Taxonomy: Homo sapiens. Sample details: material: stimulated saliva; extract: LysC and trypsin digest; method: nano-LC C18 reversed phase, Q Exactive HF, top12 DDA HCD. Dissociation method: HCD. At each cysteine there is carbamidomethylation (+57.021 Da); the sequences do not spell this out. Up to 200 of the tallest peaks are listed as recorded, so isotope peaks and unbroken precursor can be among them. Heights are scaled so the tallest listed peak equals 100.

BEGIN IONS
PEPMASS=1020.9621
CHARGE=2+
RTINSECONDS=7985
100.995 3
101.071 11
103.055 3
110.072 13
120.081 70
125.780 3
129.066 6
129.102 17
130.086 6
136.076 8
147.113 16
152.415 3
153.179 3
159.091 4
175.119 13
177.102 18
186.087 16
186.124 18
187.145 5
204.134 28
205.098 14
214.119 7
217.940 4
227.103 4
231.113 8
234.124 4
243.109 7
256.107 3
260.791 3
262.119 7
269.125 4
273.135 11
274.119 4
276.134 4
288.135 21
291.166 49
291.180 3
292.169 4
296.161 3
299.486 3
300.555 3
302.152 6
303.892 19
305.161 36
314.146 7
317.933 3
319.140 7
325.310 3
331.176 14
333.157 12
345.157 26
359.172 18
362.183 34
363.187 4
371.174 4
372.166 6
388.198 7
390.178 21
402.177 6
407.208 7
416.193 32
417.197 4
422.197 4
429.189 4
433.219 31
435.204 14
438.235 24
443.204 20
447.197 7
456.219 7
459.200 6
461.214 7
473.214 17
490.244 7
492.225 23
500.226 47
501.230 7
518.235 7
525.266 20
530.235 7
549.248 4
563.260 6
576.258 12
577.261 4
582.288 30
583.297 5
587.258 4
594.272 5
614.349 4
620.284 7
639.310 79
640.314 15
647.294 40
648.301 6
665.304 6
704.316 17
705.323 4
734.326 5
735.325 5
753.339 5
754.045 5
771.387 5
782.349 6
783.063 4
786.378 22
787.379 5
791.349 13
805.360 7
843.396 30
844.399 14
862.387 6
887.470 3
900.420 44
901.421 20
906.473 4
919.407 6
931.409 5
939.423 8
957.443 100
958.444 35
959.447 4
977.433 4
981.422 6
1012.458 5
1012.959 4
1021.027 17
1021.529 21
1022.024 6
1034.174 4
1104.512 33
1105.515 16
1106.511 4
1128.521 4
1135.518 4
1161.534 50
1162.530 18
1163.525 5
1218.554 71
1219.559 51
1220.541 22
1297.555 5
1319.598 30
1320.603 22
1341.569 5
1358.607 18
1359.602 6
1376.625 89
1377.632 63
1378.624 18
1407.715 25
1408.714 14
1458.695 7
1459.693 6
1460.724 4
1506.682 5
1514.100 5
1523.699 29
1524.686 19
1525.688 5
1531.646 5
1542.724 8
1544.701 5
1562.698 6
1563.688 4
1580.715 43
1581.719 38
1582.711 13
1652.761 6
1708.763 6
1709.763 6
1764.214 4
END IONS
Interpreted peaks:
147.11	y1
204.13	y2
291.17	y3
438.24	y4
525.27	y5
582.29	y6
639.31	y7
786.38	y8
843.40	y9
900.42	y10
957.44	y11
1104.51	y12
1161.53	y13
1218.55	y14
1319.60	y15
1376.63	y16
1523.70	y17
1580.72	y18
1708.76	y20
129.07	b2
186.09	b3
333.16	b4
390.18	b5
461.21	b6
518.24	b7
665.30	b8
129.10	y1-H2O
130.09	y1-NH3
186.12	y2-H2O
1358.61	y16-H2O
753.34	y17-H2O²⁺
1562.70	y18-H2O
782.35	y18-NH3²⁺
372.17	b5-H2O
443.20	b6-H2O
500.23	b7-H2O
647.29	b8-H2O
704.32	b9-H2O
805.36	b10-H2O
862.39	b11-H2O
919.41	b12-H2O
101.07	a2
305.16	a4
362.18	a5
433.22	a6
490.24	a7
1012.46	parent-NH3²⁺
177.10	int. GF-CO
205.10	int. GF
262.12	int. GGF
276.13	int. FGA
319.14	int. GGFG
120.08	immonium F
292.17	y3 iso1
363.19	a5 iso1
501.23	b7-H2O iso1
640.31	y7 iso1
648.30	b8-H2O iso1
705.32	b9-H2O iso1
787.38	y8 iso1
844.40	y9 iso1
901.42	y10 iso1
958.44	y11 iso1
959.45	y11 iso2
1012.96	parent-NH3²⁺ iso1
1105.52	y12 iso1
1106.51	y12 iso2
1162.53	y13 iso1
1163.53	y13 iso2
1219.56	y14 iso1
1320.60	y15 iso1
1359.60	y16-H2O iso1
1377.63	y16 iso1
1378.62	y16 iso2
1563.69	y18-H2O iso1
1581.72	y18 iso1
1582.71	y18 iso2
1709.76	y20 iso1
Peptide call: AGGFGAGFGTGGFGGGFGGSFSGK [firm]
Modifications: none | Theoretical neutral mass: 2039.9126 Da | Precursor mass error: -1.4 ppm | Backbone bonds with an ion: 22 of 23 | Precursor neutral mass: 2039.910 Da